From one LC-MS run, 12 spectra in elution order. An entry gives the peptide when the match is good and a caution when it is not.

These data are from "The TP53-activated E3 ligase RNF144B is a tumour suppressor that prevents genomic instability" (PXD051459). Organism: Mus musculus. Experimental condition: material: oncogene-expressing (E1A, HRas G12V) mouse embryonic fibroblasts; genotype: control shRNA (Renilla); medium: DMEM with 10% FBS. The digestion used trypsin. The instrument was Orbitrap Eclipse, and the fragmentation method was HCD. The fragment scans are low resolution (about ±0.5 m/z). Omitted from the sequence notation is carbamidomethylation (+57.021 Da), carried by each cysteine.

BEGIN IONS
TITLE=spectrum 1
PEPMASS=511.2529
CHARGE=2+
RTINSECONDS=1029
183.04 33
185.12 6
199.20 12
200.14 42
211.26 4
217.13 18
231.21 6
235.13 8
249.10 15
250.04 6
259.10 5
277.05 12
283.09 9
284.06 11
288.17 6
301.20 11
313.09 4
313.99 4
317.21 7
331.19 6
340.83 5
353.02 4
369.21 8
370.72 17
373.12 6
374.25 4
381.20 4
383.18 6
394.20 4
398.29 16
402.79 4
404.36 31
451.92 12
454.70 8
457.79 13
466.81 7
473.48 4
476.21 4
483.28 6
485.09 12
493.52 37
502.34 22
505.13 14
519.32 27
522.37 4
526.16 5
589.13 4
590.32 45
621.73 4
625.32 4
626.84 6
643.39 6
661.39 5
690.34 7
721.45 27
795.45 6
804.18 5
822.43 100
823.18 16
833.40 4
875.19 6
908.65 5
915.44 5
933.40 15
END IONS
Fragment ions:
| m/z | ion |
|---|---|
| 183.04 | b2-NH3 |
| 200.14 | b2 |
| 283.09 | b3-H2O |
| 284.06 | b3-NH3 |
| 301.20 | b3 |
| 317.21 | y3 |
| 404.36 | y4 |
| 519.32 | y5 |
| 590.32 | y6 |
| 721.45 | y7 |
| 822.43 | y8 |
| 933.40 | y9-NH3 |
Best hit: AQTMAN(+0.98)SGIK
Estimated confidence: 99%
PTMs: deamidation on N6
Precursor error: +0.2 ppm
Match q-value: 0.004

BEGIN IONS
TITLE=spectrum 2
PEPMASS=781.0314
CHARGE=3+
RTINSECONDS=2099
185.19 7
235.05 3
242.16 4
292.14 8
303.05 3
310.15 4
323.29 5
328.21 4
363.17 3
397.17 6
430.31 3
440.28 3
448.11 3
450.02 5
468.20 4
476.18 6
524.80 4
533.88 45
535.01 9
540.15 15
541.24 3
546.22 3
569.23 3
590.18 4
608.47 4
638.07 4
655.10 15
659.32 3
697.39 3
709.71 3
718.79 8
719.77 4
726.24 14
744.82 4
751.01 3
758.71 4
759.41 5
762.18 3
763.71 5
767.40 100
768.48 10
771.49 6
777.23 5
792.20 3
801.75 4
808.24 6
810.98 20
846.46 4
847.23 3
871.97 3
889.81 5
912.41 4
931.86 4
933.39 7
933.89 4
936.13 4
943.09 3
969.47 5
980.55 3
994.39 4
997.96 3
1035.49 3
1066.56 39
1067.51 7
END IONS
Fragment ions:
| m/z | ion |
|---|---|
| 185.19 | b2 |
| 476.18 | b4 |
| 533.88 | y12++ |
| 540.15 | y6 |
| 541.24 | y6 13C |
| 546.22 | b5-NH3 |
| 569.23 | y13++ |
| 655.10 | y7 |
| 718.79 | y16++ |
| 726.24 | y8 |
| 767.40 | y17++ |
| 810.98 | y18++ |
| 846.46 | y19++ |
| 889.81 | y20++ |
| 912.41 | y10 |
| 933.39 | y21++ |
| 969.47 | y11 |
| 1066.56 | y12 |
| 1067.51 | y12 13C |
Best hit: IAYQSSASPPDSAPGSVAN(+0.98)GHGGGR
Estimated confidence: 90%
PTMs: deamidation on N19
Precursor error: -0.3 ppm

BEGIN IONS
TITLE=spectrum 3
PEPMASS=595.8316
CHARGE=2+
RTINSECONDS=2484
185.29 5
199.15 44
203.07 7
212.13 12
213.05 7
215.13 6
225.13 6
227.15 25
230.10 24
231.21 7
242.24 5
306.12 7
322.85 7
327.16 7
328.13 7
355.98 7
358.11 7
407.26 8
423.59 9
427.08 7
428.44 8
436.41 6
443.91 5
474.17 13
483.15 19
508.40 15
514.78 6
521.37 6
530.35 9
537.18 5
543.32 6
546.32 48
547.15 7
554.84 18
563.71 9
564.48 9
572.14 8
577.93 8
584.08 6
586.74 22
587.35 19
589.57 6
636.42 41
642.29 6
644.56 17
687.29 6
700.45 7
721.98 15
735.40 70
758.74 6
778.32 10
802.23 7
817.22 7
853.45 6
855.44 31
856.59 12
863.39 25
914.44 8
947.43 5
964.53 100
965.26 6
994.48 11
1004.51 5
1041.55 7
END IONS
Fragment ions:
| m/z | ion |
|---|---|
| 199.15 | a2 |
| 227.15 | b2 |
| 306.12 | y2 |
| 407.26 | y3 |
| 428.44 | a4 |
| 483.15 | y8++ |
| 508.40 | y4 |
| 530.35 | y9-H2O++ |
| 586.74 | parent-H2O++ |
| 636.42 | y5 |
| 735.40 | y6 |
| 863.39 | y7 |
| 947.43 | y8-NH3 |
| 964.53 | y8 |
Best hit: LLTQVQTTMR
Estimated confidence: 99%
PTMs: none
Precursor error: -0.2 ppm
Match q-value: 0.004
Cleavage: one end was not made by the enzyme

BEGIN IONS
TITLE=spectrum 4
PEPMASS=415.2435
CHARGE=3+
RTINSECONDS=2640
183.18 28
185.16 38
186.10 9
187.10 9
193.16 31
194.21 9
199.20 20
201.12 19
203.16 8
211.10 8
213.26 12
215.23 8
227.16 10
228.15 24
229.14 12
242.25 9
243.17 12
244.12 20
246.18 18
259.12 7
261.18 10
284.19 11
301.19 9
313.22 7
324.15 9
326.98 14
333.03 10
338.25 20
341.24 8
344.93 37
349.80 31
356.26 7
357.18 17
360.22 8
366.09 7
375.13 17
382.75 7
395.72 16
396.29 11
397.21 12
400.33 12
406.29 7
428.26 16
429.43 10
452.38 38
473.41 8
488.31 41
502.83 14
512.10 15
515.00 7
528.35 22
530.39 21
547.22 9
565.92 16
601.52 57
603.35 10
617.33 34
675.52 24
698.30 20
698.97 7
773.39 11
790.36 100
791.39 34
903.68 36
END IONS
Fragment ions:
| m/z | ion |
|---|---|
| 185.16 | b2 |
| 242.25 | b3 |
| 244.12 | y2 |
| 313.22 | a4 |
| 338.25 | y5++ |
| 341.24 | b4 |
| 349.80 | b7-H2O++ |
| 395.72 | y6++ |
| 400.33 | y3 |
| 452.38 | y7++ |
| 528.35 | y4 |
| 530.39 | y9++ |
| 565.92 | y10++ |
| 675.52 | y5 |
| 790.36 | y6 |
| 791.39 | y6 13C |
| 903.68 | y7 |
Best hit: LAGVIN(+0.98)FQRPK
Estimated confidence: 99%
PTMs: deamidation on N6
Precursor error: +0.2 ppm
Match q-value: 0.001

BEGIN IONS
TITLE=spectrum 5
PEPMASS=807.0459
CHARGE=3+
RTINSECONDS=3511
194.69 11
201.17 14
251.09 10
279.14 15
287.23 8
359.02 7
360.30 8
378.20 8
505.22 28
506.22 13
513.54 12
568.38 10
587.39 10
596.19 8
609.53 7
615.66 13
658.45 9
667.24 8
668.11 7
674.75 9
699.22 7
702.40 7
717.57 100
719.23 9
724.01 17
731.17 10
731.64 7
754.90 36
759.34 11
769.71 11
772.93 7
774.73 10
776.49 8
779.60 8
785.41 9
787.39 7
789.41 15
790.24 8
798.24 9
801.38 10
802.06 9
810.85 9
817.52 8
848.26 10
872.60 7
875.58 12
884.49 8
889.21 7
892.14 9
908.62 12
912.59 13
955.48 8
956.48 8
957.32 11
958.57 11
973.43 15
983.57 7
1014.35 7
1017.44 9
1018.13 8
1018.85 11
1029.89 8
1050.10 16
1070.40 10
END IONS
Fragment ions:
| m/z | ion |
|---|---|
| 505.22 | y5 |
| 596.19 | b5 |
| 699.22 | y7-H2O |
| 717.57 | y7 |
| 724.01 | y13++ |
| 759.34 | b6 |
| 801.38 | parent-H2O+++ |
| 872.60 | b7 |
| 912.59 | y16++ |
| 955.48 | b8-H2O |
| 956.48 | b8-NH3 |
| 958.57 | y9 |
| 973.43 | b8 |
Best hit: ICANHYITPMMELKPN(+0.98)AGSDR
Estimated confidence: 90%
PTMs: deamidation on N16
Precursor error: +1.2 ppm

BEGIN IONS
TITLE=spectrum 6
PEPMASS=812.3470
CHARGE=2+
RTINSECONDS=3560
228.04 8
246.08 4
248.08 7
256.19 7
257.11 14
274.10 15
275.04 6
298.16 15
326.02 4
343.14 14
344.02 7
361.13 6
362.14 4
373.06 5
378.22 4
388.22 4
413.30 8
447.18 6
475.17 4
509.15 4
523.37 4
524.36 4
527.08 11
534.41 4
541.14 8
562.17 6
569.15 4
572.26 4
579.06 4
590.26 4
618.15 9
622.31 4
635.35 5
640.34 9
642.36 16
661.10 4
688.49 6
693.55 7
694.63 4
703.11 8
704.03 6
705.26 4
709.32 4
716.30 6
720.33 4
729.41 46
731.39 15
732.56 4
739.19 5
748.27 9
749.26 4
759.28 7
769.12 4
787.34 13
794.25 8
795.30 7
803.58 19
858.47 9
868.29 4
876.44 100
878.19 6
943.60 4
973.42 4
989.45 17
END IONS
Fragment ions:
| m/z | ion |
|---|---|
| 246.08 | a2 |
| 256.19 | b2-H2O |
| 257.11 | b2-NH3 |
| 274.10 | b2 |
| 298.16 | y3 |
| 343.14 | b3-H2O |
| 361.13 | b3 |
| 413.30 | y4 |
| 618.15 | b5-NH3 |
| 635.35 | b5 |
| 642.36 | y6 |
| 720.33 | a6 |
| 729.41 | y7 |
| 731.39 | b6-NH3 |
| 732.56 | b6-NH3 13C |
| 748.27 | b6 |
| 749.26 | b6 13C |
| 803.58 | parent-H2O++ |
| 858.47 | y8-H2O |
| 876.44 | y8 |
| 989.45 | y9 |
Best hit: WSSCNIFSTQDHAA
Estimated confidence: 99%
PTMs: only the fixed ones
Precursor error: +0.7 ppm
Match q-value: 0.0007
Cleavage: one end was not made by the enzyme

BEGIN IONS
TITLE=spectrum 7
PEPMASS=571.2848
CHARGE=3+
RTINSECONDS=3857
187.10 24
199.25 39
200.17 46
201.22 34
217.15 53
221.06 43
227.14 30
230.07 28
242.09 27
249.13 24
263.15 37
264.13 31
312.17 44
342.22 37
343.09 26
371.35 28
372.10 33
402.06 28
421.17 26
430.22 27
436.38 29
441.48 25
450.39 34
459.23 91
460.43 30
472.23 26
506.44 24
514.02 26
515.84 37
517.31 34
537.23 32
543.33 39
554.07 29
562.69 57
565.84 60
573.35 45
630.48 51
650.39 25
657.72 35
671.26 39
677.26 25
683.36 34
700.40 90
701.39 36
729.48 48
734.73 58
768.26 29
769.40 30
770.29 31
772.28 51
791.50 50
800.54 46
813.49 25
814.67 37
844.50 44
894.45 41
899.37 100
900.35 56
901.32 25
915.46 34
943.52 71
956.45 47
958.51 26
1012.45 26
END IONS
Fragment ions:
| m/z | ion |
|---|---|
| 217.15 | a2 |
| 227.14 | b2-H2O |
| 230.07 | y3++ |
| 249.13 | b4++ |
| 312.17 | y2 |
| 450.39 | b7++ |
| 459.23 | y3 |
| 472.23 | y7++ |
| 677.26 | y10++ |
| 700.40 | y5 |
| 701.39 | y5 13C |
| 734.73 | y11++ |
| 769.40 | b12++ |
| 770.29 | b6 |
| 813.49 | y6 |
| 899.37 | b7 |
| 900.35 | b7 13C |
| 1012.45 | b8 |
Best hit: MLDHCLELQLFHR
Estimated confidence: 99%
PTMs: only the fixed ones
Precursor error: -0.5 ppm
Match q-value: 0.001
Cleavage: one end was not made by the enzyme

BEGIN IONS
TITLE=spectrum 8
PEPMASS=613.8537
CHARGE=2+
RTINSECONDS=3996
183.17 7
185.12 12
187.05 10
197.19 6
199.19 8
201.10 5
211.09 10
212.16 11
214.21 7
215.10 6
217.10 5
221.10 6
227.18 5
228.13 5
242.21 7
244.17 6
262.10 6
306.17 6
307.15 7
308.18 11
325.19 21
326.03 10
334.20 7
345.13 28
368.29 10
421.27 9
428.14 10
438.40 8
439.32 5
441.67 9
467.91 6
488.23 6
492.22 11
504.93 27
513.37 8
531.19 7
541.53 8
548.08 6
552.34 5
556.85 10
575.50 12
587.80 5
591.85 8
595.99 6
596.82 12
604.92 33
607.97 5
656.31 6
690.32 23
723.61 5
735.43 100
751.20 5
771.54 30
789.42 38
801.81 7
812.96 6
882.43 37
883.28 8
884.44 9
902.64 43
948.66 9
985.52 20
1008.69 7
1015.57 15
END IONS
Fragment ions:
| m/z | ion |
|---|---|
| 212.16 | b2 |
| 244.17 | y2-H2O |
| 262.10 | y2 |
| 307.15 | b3-H2O |
| 308.18 | b3-NH3 |
| 325.19 | b3 |
| 421.27 | b4-NH3 |
| 438.40 | b4 |
| 488.23 | y4 |
| 556.85 | y10++ |
| 575.50 | y5 |
| 604.92 | parent-H2O++ |
| 690.32 | y6 |
| 789.42 | y7 |
| 884.44 | y8-H2O |
| 902.64 | y8 |
| 948.66 | b9-NH3 |
| 1015.57 | y9 |
Best hit: NPLIVN(+0.98)SIIDK
Estimated confidence: 98%
PTMs: deamidation on N6
Precursor error: +0.8 ppm
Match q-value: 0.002

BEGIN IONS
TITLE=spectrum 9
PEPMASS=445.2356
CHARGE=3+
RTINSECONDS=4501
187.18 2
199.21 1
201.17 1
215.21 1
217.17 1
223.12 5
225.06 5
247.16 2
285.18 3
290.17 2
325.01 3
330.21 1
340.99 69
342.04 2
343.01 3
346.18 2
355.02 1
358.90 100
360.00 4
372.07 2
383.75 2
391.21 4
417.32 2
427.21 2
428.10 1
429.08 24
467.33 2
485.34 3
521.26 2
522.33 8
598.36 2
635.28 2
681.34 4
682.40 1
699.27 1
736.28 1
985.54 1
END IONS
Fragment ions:
| m/z | ion |
|---|---|
| 285.18 | b2 |
| 340.99 | b6-H2O++ |
| 391.21 | y3 |
| 485.34 | b4 |
| 522.33 | y4 |
| 598.36 | b5 |
| 635.28 | y5 |
| 681.34 | b6-H2O |
| 682.40 | b6-H2O 13C |
Best hit: HFSLLTIMTN(+0.98)R
Estimated confidence: 98%
PTMs: deamidation on N10
Precursor error: -0.8 ppm
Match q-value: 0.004

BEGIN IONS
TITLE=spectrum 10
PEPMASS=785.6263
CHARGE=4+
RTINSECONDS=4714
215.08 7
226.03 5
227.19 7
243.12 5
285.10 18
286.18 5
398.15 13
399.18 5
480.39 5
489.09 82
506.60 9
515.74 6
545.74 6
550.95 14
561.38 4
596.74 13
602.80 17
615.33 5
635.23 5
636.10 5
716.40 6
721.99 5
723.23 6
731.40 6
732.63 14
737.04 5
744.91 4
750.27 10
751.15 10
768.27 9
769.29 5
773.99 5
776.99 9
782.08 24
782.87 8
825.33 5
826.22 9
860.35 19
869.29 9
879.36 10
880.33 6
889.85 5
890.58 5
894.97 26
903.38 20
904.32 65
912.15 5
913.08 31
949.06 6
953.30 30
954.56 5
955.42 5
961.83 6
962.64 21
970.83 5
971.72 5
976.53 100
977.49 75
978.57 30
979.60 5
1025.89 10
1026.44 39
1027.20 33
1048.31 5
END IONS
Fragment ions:
| m/z | ion |
|---|---|
| 285.10 | b2 |
| 398.15 | b3 |
| 399.18 | b3 13C |
| 561.38 | b4 |
| 635.23 | y5 |
| 750.27 | y6 |
| 782.08 | b13++ |
| 825.33 | b14++ |
| 869.29 | b15++ |
| 879.36 | y7 |
| 880.33 | y7 13C |
| 903.38 | b16-H2O++ |
| 961.83 | b17++ |
| 976.53 | y8 |
| 977.49 | y8 13C |
| 1026.44 | b18++ |
Best hit: FHIYN(+0.98)GTRPCESVSSSVQLPEDELFAR
Estimated confidence: 90%
PTMs: deamidation on N5
Precursor error: +1.4 ppm

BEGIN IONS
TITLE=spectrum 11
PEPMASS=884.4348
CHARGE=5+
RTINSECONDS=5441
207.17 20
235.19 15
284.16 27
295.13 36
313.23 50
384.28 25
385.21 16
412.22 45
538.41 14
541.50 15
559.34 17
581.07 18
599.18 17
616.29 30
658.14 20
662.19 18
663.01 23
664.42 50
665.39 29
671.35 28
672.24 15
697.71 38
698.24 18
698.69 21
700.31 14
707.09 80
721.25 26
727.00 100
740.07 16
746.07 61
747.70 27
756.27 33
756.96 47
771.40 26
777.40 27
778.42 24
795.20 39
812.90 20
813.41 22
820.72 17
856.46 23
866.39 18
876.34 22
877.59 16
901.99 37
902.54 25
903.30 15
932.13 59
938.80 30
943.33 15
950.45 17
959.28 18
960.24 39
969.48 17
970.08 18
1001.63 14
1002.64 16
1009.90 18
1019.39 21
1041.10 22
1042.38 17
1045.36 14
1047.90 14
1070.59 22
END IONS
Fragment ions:
| m/z | ion |
|---|---|
| 207.17 | a2 |
| 235.19 | b2 |
| 284.16 | y2 |
| 658.14 | y12++ |
| 664.42 | y6 |
| 665.39 | y6 13C |
| 671.35 | b11++ |
| 707.09 | b12++ |
| 727.00 | y19+++ |
| 746.07 | y20+++ |
| 756.27 | b13++ |
| 777.40 | y7 |
| 812.90 | b14++ |
| 866.39 | y23+++ |
| 901.99 | y16++ |
| 932.13 | y25+++ |
| 969.48 | b17++ |
| 1041.10 | y18++ |
| 1070.59 | y10 |
Best hit: AYFQQHGCTFTAVIPTN(+0.98)VFGPYDNFNIEDGHVLPGLIHK
Estimated confidence: 45%
Next best: AYFQQHGCTFTAVIPTNVFGPYDNFNIEDGHVLPGLIHK as its M+1 isotope, probability 35%; AYFQQ(+0.98)HGCTFTAVIPTNVFGPYDNFNIEDGHVLPGLIHK, probability 5%

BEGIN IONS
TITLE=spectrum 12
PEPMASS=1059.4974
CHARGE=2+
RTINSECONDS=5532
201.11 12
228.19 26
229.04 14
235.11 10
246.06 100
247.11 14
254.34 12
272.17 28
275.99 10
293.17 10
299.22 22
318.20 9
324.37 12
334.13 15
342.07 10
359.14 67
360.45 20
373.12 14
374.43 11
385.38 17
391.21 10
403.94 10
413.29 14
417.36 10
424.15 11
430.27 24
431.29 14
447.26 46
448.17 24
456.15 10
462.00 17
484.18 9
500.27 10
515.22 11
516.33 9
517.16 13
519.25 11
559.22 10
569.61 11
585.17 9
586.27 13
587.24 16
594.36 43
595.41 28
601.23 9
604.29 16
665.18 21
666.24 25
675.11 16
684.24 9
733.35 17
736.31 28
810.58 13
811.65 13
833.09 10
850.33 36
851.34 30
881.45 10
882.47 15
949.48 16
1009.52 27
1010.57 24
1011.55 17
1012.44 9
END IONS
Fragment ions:
| m/z | ion |
|---|---|
| 228.19 | b2-H2O |
| 246.06 | b2 |
| 342.07 | b3-NH3 |
| 359.14 | b3 |
| 373.12 | y3-NH3 |
| 413.29 | b4-NH3 |
| 430.27 | b4 |
| 447.26 | y4 |
| 500.27 | b5-NH3 |
| 517.16 | b5 |
| 586.27 | b6-H2O |
| 587.24 | b6-NH3 |
| 594.36 | y5 |
| 604.29 | b6 |
| 665.18 | y6 |
| 733.35 | b7-H2O |
| 736.31 | y7 |
| 850.33 | y8 or b8 |
| 949.48 | y9 |
Best hit: MNLASSFVN(+0.98)GFVNAAFGQDK
Estimated confidence: 98%
PTMs: deamidation on N9
Precursor error: -4.0 ppm